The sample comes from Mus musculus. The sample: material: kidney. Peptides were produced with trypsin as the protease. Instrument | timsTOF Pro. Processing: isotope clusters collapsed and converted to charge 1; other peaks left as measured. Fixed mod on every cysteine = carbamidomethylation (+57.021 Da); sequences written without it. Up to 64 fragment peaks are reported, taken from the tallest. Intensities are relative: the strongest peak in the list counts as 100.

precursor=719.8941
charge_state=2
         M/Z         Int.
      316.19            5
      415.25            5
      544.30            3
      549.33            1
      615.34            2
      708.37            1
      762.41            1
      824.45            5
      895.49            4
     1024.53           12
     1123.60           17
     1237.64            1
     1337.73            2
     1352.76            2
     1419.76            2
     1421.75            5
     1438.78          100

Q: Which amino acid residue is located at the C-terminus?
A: Lysine, written K.

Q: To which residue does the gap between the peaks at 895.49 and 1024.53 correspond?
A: Here the gap is 129.04, a match for glutamate (E) with its residue mass of 129.04.

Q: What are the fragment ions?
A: precursor = 1438.78; y10 = 1123.60; y9 = 1024.53; b3 = 415.25; y7 = 824.45; b2 = 316.19; y8 = 895.49; b4 = 544.30; y11 = 1337.73; b5 = 615.34; y5 = 549.33; b6 = 762.41

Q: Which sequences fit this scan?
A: TK[+86.0368]VEAFQTTISK
Confidence: 90%